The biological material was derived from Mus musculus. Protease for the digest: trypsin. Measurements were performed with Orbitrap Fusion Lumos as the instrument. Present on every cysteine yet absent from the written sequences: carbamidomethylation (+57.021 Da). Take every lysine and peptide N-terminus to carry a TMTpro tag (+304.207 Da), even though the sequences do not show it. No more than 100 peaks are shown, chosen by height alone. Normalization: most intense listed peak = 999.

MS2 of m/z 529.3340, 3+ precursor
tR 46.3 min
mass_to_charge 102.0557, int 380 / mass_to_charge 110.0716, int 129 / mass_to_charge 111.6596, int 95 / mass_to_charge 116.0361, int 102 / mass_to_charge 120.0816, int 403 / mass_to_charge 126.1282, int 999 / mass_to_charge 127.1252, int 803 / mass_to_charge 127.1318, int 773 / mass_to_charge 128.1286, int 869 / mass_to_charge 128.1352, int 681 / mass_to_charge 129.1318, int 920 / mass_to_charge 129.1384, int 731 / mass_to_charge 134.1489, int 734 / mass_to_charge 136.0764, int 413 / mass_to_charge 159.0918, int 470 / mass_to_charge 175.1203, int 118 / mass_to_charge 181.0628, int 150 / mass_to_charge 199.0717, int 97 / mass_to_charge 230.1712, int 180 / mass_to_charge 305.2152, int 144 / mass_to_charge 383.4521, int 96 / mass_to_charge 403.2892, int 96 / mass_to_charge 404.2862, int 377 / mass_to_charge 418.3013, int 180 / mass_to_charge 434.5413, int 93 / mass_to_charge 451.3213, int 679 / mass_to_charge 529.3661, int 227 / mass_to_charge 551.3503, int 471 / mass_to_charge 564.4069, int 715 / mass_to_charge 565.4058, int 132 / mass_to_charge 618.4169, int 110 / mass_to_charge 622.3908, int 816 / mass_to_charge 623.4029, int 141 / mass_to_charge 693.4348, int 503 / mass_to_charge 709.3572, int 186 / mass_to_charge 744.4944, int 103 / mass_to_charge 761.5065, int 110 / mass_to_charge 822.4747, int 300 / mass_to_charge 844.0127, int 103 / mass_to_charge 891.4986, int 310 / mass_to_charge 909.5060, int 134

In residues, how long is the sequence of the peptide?
The peptide has 9 residues.

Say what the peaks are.
m/z 451.3213: y1+
m/z 564.4069: y2+
m/z 404.2862: b1+
m/z 551.3503: b2+
m/z 622.3908: b3+
m/z 693.4348: b4+
m/z 822.4747: b5+
m/z 909.5060: b6+
m/z 891.4986: b6-H2O+
m/z 102.0557: Imm-E
m/z 120.0816: Imm-F
m/z 305.2152: intact tag
m/z 126.1282: reporter ion
m/z 127.1252: reporter ion
m/z 127.1318: reporter ion
m/z 128.1286: reporter ion
m/z 128.1352: reporter ion
m/z 129.1318: reporter ion
m/z 129.1384: reporter ion
m/z 134.1489: reporter ion
m/z 565.4058: y2+ isotope

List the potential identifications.
VFAAESIIK, confident, 99%